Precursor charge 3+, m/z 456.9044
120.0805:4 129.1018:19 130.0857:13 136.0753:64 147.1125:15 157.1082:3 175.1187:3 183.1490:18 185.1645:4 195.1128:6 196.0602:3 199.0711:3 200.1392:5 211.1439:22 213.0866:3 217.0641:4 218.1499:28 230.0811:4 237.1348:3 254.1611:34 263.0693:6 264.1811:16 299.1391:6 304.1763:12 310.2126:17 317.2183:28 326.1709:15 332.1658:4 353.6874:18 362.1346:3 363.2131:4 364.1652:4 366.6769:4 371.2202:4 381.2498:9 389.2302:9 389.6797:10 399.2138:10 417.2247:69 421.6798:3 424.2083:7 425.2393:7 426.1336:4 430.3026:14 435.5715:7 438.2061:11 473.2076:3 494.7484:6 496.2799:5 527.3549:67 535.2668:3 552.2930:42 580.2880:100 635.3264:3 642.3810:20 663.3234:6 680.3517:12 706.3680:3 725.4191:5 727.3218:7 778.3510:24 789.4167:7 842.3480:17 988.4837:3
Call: RPYYM(+15.99)DPLVAK
Estimated probability: 99%
Runners-up: n/a
Formula: C63H97N15O17S; Bond coverage: 9 of 10; Neutral mass: 1367.691 Da; Order not shown by the fragments: R1-P2
Peak identities:
120.0805 4 ?
129.1018 19 y1-18
130.0857 13 y1-17
136.0753 64 Imm-Y
147.1125 15 y1
157.1082 3 ?
175.1187 3 ?
183.1490 18 internal PL-28
185.1645 4 ?
195.1128 6 ?
196.0602 3 ?
199.0711 3 ?
200.1392 5 y2-18
211.1439 22 internal PL
213.0866 3 internal DP
217.0641 4 ?
218.1499 28 y2
230.0811 4 ?
237.1348 3 b2-17
254.1611 34 b2
263.0693 6 internal M(+15.99)D
264.1811 16 y5(2+)
299.1391 6 ?
304.1763 12 ?
310.2126 17 internal PLV
317.2183 28 y3
326.1709 15 internal DPL
332.1658 4 ?
353.6874 18 ?
362.1346 3 ?
363.2131 4 ?
364.1652 4 b5(2+)
366.6769 4 ?
371.2202 4 ?
381.2498 9 internal PLVA
389.2302 9 a3
389.6797 10 ?
399.2138 10 b3-18
417.2247 69 b3
421.6798 3 b6(2+)
424.2083 7 ?
425.2393 7 internal DPLV
426.1336 4 internal YM(+15.99)D
430.3026 14 y4
435.5715 7 precursor-64(3+)
438.2061 11 ?
473.2076 3 internal M(+15.99)DPL
494.7484 6 ?
496.2799 5 ?
527.3549 67 y5
535.2668 3 ?
552.2930 42 a4
580.2880 100 b4
635.3264 3 ?
642.3810 20 y6
663.3234 6 b5-64
680.3517 12 ?
706.3680 3 ?
725.4191 5 y7-64
727.3218 7 b5
778.3510 24 b6-64
789.4167 7 y7
842.3480 17 b6
988.4837 3 b8-64

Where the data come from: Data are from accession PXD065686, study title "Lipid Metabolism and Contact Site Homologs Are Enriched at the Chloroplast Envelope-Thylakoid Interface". organism=Lathyrus oleraceus. The sample: material: chloroplast membrane fraction; extract: sucrose gradient membrane fraction, in-gel tryptic digest. Peptides were generated by digestion with trypsin. The peptides were measured on Orbitrap Eclipse.